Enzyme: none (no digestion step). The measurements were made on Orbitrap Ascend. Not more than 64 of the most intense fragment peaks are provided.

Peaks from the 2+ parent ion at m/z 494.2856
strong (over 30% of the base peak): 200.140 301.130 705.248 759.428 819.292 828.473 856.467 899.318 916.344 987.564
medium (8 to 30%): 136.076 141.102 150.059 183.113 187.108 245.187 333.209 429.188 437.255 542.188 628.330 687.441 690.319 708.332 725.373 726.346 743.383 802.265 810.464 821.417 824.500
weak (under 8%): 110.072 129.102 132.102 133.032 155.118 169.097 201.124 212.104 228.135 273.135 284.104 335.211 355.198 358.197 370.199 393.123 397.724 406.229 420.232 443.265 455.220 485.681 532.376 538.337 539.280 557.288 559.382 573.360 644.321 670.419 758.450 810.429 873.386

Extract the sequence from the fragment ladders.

The precursor is at m/z 494.2856, its charge is 2+, and its neutral mass is 986.557 Da.

y ladder as read from the C-terminus, with water plus a proton (19.018) as the base:
y1 132.102: +113.084 = L/I
y2 245.187: +113.085 = L/I
y ion 559.382: +314.195 = a stretch that the mass alone does not identify
y ion 687.441: +128.059 = Q
y ion 824.500: +137.059 = H
Beyond the last y ion, up to the whole peptide (MH+): 163.06 = Y

Starting from a proton (1.007), the b series reads from the N-terminus:
b2 301.130: +300.123 = a gap, perhaps H + Y, or N + W
b3 429.188: +128.058 = Q
b4 557.288: +128.100 = K
b5 644.321: +87.033 = S
b6 743.383: +99.062 = V
b7 856.467: +113.084 = L/I
Difference between MH+ less water and the last b ion: 113.09 = L/I

The matched peptide is YHQKSVLI, calculated mass 986.555 Da. Caveat: nothing in these steps tells L from I.

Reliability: very strong, 99%
Marked peaks: 132.102 [y1] | 245.187 [y2] | 559.382 [y5] | 687.441 [y6] | 824.500 [y7] | 301.130 [b2] | 429.188 [b3] | 557.288 [b4] | 644.321 [b5] | 743.383 [b6] | 856.467 [b7] | 670.419 [y6-NH3] | 539.280 [b4-H2O] | 725.373 [b6-H2O] | 420.232 [b7-NH3^2] | 273.135 [a2] | 828.473 [a7] | 987.564 [precursor] | 443.265 [int. QKSV] | 110.072 [immonium H] | 136.076 [immonium Y]